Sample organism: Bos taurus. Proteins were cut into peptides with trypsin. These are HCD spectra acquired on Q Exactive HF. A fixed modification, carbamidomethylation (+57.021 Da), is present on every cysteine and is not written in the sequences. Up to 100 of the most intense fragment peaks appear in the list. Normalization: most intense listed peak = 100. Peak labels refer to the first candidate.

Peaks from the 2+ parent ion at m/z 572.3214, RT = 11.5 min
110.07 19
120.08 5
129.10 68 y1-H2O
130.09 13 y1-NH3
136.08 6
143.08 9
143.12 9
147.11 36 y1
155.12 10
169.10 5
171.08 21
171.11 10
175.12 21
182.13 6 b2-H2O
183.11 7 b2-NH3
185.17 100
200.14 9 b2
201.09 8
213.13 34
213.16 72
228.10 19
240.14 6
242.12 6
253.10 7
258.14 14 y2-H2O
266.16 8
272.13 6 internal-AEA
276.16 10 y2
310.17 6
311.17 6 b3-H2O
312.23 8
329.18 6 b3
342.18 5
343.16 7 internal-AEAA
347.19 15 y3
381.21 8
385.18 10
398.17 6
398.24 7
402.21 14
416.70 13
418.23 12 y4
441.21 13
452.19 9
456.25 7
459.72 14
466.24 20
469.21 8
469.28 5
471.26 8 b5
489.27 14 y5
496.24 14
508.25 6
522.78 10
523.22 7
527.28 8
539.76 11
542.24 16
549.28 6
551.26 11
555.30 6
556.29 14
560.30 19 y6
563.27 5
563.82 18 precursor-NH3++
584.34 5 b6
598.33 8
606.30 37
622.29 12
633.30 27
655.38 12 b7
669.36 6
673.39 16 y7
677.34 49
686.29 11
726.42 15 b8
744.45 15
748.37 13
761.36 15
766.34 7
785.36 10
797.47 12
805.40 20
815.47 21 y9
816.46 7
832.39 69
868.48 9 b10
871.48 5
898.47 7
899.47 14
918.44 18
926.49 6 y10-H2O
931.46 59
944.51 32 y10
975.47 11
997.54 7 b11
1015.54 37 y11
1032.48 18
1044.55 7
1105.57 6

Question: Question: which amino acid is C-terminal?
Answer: The residue is lysine (K).

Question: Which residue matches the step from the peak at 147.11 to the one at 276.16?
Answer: Taking the difference yields 129.05, in agreement with glutamate (E), residue mass 129.04.

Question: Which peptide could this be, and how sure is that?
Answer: KAEAALAAAAEK - 0.99